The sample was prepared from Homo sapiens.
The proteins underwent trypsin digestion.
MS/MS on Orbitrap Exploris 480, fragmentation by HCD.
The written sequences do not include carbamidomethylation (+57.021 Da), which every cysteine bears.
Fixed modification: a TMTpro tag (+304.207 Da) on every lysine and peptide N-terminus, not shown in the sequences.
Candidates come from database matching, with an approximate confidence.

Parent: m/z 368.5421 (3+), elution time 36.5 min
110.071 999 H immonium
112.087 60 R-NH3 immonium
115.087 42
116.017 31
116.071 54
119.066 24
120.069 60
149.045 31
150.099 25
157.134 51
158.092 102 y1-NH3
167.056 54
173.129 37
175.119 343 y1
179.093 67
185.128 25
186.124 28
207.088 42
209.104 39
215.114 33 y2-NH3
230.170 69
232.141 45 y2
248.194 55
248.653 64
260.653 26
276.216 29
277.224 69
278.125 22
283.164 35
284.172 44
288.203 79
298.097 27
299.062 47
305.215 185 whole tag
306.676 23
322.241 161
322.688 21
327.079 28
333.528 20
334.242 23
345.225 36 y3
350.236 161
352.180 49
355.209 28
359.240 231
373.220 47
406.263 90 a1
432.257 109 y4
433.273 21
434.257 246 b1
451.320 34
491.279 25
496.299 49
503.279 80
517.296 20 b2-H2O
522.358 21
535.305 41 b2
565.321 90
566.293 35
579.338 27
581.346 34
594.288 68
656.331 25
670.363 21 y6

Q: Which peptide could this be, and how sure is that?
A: ETHSIGR
P(correct): 99%

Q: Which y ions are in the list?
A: y1, y2, y3, y4 and y6.